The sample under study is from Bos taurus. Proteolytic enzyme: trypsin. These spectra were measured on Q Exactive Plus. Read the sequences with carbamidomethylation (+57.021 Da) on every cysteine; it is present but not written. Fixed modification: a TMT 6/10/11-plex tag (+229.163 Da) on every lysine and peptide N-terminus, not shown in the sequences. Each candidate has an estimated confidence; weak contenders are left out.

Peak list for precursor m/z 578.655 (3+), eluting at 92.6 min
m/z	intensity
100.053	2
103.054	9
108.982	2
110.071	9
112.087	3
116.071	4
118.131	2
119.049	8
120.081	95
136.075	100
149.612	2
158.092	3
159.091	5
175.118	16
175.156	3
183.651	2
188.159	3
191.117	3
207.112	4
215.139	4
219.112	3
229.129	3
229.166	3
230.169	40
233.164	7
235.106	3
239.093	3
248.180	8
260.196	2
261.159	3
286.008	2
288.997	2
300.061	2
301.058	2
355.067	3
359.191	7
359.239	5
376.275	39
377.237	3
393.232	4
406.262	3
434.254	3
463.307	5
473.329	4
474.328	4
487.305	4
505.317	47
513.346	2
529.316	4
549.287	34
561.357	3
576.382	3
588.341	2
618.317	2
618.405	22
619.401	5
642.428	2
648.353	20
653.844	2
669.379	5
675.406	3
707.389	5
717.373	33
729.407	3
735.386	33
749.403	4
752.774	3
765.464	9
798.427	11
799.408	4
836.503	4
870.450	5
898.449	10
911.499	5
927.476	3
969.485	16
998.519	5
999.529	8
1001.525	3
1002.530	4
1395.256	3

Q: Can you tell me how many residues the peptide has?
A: A total of 11 residues.

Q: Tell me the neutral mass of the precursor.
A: Subtract 1.00728 from the m/z and multiply the result by 3: 1732.943 Da.

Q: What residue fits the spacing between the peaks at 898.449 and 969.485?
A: That is a gap of 71.036, so it matches alanine (A) (residue mass 71.037).

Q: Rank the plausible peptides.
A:
1) GFDVSYAFLEK (0.99)

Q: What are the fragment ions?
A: 120.08 (imm F), 136.08 (imm Y), 191.12 (internal AF-CO), 207.11 (internal YA-CO), 219.11 (internal AF), 230.17 (cleaved tag), 233.16 (internal FL-CO), 235.11 (internal YA), 261.16 (internal FL), 376.28 (y1+), 406.26 (a2+), 434.25 (b2+), 487.31 (y2-H2O+), 505.32 (y2+), 549.29 (b3+), 618.41 (y3+), 648.35 (b4+), 707.39 (a5+), 717.37 (b5-H2O+), 735.39 (b5+), 765.46 (y4+), 836.50 (y5+), 870.45 (a6+), 898.45 (b6+), 969.49 (b7+)

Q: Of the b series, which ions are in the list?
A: b2, b3, b4, b5, b6 and b7.